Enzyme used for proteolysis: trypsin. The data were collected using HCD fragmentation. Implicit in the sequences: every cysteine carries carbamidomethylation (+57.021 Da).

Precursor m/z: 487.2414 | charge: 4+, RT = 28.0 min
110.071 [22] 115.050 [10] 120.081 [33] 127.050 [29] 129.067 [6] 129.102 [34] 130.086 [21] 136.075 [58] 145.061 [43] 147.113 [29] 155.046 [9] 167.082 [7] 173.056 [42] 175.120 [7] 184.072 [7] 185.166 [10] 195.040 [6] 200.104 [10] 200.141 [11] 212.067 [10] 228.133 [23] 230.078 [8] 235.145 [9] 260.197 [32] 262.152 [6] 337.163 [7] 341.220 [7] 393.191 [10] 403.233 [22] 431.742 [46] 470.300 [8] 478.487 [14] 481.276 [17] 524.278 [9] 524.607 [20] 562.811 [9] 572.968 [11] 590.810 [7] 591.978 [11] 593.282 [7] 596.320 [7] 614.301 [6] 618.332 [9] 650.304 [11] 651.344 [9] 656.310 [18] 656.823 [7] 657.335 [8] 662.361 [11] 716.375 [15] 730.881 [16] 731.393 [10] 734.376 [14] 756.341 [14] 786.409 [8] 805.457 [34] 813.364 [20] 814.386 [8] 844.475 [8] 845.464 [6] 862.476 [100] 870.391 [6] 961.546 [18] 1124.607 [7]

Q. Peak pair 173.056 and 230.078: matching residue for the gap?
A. A difference of 57.022 is observed; it matches glycine (G), residue mass 57.021.

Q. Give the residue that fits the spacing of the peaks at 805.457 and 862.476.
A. The gap is 57.019, which matches glycine (G), residue mass 57.021.

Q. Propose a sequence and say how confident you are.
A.
- DGGGAQHAQYVGPYRLEK: near certain

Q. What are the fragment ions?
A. 147.113 = y1, 805.457 = y6, 403.233 = y6²⁺, 862.476 = y7, 431.742 = y7²⁺, 961.546 = y8, 481.276 = y8²⁺, 1124.607 = y9, 562.811 = y9²⁺, 662.361 = y11²⁺, 730.881 = y12²⁺, 572.968 = y15³⁺, 591.978 = y16³⁺, 173.056 = b2, 230.078 = b3, 129.102 = y1-H2O, 130.086 = y1-NH3, 844.475 = y7-H2O, 845.464 = y7-NH3, 618.332 = y10-NH3²⁺, 786.409 = y13-NH3²⁺, 155.046 = b2-H2O, 212.067 = b3-H2O, 145.061 = a2, 115.050 = int(GG), 129.067 = int(GA), 200.104 = int(AQ), 337.163 = int(AQH), 110.071 = immonium H, 136.075 = immonium Y

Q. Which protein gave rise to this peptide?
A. Serine/threonine-protein kinase BRSK2 (Brsk2, Q69Z98, Mus musculus), residues 7 to 24.

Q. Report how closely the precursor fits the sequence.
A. With a calculated m/z of 487.2433, the error comes to -4.0 ppm.

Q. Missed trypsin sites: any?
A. Missed cleavages: 1; C-terminal to R15.

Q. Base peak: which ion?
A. The ion y7 accounts for m/z 862.476: the last 7 residues (GPYRLEK), charge 1+.